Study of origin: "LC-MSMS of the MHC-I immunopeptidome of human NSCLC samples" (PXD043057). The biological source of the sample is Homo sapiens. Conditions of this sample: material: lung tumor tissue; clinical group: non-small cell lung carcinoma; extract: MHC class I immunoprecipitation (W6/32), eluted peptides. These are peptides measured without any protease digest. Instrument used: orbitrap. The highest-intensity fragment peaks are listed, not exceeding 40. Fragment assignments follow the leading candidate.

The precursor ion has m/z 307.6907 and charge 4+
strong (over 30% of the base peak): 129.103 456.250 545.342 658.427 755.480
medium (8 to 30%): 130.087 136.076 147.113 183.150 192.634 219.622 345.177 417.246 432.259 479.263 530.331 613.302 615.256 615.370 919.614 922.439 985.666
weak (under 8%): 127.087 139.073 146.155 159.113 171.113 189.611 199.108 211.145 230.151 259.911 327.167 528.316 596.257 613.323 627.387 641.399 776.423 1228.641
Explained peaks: y1-H2O (129.10); y1-NH3 (130.09); y1 (147.11); b3-NH3^2 (171.11); b2 (230.15); int(TKD-H2O) (327.17); int(TKD) (345.18); y3 (432.26); b4-NH3 (456.25); y4-NH3 (528.32); y4 (545.34); y5-NH3 (641.40); y5 (658.43); y6 (755.48)
Putative IDs:
1. KTKDPIIREK | highly likely
PTMs: none
Precursor error: -0.8 ppm
Bond coverage: 6 of 9
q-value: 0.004
Protein match: Armadillo repeat-containing X-linked protein 1 (ARMCX1, Q9P291)
Position in protein: 257-266
Order not fixed by the main ion series: K1-T2, K3-D4, R8-E9